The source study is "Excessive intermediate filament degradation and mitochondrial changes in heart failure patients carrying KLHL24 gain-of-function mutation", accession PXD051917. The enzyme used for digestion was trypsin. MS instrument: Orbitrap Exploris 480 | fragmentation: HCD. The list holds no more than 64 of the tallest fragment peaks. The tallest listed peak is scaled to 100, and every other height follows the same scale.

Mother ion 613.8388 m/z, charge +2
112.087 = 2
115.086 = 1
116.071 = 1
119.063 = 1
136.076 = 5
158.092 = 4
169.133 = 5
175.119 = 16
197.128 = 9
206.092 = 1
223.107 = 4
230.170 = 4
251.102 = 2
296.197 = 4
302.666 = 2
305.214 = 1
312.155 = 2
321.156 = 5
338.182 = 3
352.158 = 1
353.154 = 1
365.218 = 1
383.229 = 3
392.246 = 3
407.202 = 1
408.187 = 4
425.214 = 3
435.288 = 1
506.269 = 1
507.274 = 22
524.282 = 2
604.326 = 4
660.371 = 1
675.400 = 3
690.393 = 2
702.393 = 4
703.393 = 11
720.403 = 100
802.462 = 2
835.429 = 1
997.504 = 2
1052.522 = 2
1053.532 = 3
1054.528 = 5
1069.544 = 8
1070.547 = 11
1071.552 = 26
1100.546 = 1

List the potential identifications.
(tmtpro)-SDPVVSYR
Chance of being right: 0.99

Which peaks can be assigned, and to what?
imm R-NH3 = 112.087, imm Y = 136.076, y1-NH3 = 158.092, internal PV-CO = 169.133, y1 = 175.119, internal PV = 197.128, internal SY-CO = 223.107, internal SY = 251.102, internal PVV = 296.197, whole tag = 305.214, internal DPV = 312.155, y2-NH3 = 321.156, y2 = 338.182, internal PVVS = 383.229, b1 = 392.246, y3-H2O = 407.202, y3-NH3 = 408.187, y3 = 425.214, y4-H2O = 506.269, b2 = 507.274, y4 = 524.282, b3 = 604.326, a4 = 675.400, y6-H2O = 702.393, b4 = 703.393, y6 = 720.403, b5 = 802.462, y7 = 835.429

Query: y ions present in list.
y1, y2, y3, y4, y6 and y7.

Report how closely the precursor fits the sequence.
Compared with the calculated m/z (613.8386), the error amounts to +0.2 ppm.

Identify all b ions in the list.
b1, b2, b3, b4 and b5.

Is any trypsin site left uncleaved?
No site was missed.